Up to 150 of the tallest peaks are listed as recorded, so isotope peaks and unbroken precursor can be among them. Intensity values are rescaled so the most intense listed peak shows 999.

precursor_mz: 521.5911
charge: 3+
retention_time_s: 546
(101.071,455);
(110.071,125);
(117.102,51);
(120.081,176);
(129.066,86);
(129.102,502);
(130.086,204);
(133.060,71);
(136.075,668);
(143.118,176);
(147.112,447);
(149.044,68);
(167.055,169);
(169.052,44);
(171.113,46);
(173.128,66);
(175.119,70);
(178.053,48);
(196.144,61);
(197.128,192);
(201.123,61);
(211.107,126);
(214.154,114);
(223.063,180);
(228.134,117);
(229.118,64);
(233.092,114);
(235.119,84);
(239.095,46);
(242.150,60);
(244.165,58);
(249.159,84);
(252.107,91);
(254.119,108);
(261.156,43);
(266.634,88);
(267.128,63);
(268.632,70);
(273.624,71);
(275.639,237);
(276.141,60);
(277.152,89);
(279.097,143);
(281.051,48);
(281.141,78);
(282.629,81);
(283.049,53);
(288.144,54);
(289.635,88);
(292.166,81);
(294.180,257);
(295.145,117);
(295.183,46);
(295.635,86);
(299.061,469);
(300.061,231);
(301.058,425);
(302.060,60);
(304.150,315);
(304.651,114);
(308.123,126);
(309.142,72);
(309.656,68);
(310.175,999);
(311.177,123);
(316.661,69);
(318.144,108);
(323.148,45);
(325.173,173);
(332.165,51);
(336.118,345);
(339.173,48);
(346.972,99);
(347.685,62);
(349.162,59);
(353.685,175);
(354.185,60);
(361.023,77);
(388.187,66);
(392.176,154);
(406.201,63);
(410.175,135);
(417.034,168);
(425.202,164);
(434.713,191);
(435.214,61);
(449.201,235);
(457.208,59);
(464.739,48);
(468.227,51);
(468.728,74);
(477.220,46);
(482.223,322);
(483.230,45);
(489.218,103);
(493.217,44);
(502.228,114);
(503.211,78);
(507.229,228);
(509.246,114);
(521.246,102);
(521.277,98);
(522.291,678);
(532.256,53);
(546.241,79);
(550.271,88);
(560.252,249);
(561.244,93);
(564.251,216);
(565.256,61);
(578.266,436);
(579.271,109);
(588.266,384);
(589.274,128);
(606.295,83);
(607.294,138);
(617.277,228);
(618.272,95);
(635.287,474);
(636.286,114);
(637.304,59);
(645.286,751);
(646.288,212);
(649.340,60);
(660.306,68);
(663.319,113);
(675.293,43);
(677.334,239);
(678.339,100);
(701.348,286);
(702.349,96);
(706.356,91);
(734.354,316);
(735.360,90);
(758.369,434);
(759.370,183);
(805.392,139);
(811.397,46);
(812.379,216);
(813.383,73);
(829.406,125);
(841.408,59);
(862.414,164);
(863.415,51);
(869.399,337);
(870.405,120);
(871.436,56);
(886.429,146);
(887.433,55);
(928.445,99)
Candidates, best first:
1) APHNSAVQIYD[Carbamidomethyl]YK (0.45)
2) [Carbamidomethyl]-APHNSAVQIYDYK (0.20)
3) APH[Carbamidomethyl]NSAVQIYDYK (0.10)
4) another sequence or form (0.25)
Fragment matches (best match): Q immonium at 101.071; H immonium at 110.071; y1-H2O at 129.102; y1-NH3 at 130.086; Y immonium at 136.075; y1 at 147.112; b5++ at 254.119; b3-H2O at 288.144; b6++ at 289.635; y2-H2O at 292.166; y2 at 310.175; y2 M+1 at 311.177; y4++ at 323.148; b7++ at 339.173; internal-PHN at 349.162; internal-HNSA at 410.175; y6-H2O++ at 434.713; y6-H2O++ M+1 at 435.214; internal-IYD[Carbamidomethyl] at 449.201; y3 at 482.223; y3 M+1 at 483.230; b5-H2O at 489.218; b5 at 507.229; a6 at 550.271; b6-H2O at 560.252; b6-NH3 at 561.244; b6 at 578.266; b6 M+1 at 579.271; internal-PHNSAV at 606.295; y4 at 645.286; y4 M+1 at 646.288; a7 at 649.340; b7-NH3 at 660.306; b7 at 677.334; b7 M+1 at 678.339; y5 at 758.369; y5 M+1 at 759.370; b8 at 805.392; y6-NH3 at 869.399; y6-NH3 M+1 at 870.405; y6 at 886.429; y6 M+1 at 887.433

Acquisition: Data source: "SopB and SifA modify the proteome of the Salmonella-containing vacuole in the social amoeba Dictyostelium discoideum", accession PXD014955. Species listed for the study: Dictyostelium discoideum and Salmonella enterica subsp. enterica serovar Typhimurium str. 14028S. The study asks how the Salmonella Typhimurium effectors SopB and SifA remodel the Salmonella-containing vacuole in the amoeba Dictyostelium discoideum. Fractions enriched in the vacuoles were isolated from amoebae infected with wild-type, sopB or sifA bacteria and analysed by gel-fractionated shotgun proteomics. Vacuole-enriched fractions run on NuPAGE 4-12% gel, each lane cut into 10 slices, reduced, alkylated, in-gel trypsin digestion, C18 desalting; nano-LC (EASY-nLC 1000, 15 cm C18, 30 min gradient) on Q Exactive Plus, DDA top-10 HCD. The sample: fraction: gel slice 3. The enzyme used for digestion was trypsin. Fragmented using HCD.